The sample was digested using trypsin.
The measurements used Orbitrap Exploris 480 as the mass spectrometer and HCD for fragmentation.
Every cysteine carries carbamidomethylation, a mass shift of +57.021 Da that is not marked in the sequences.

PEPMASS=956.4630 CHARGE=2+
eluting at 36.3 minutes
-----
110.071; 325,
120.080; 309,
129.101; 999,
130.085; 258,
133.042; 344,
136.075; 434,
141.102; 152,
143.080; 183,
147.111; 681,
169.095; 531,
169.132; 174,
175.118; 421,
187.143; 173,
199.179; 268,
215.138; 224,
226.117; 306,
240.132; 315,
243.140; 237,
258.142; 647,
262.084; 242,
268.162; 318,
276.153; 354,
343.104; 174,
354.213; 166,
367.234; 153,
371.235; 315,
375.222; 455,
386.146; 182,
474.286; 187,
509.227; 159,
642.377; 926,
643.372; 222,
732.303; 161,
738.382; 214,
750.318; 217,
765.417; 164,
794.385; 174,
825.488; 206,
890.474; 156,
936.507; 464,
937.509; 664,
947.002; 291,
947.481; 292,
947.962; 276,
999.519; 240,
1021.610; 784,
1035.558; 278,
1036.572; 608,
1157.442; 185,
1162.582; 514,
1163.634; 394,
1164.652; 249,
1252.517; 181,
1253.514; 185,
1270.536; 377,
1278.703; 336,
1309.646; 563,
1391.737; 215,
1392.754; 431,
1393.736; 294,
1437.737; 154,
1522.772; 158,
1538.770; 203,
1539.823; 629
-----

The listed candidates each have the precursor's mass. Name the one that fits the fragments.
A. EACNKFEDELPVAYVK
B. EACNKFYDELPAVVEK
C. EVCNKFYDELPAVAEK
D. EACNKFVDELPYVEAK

B = EACNKFYDELPAVVEK. Series b and y, matched ions: 5 for A, 12 for B, 2 for C and 5 for D.

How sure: very high
Matched peaks: immonium F 120.080, y1-H2O 129.101, y1-NH3 130.085, immonium C(cam) 133.042, immonium Y 136.075, y1 147.111, y2-H2O 258.142, internal PAV 268.162, y2 276.153, b3-H2O 343.104, y3 375.222, y4 474.286, y6 642.377, b6-H2O 732.303, b6 750.318, y9 999.519, b9 1157.442, y10 1162.582, b10-H2O 1252.517, b10-NH3 1253.514, b10 1270.536, y11 1309.646, y12 1437.737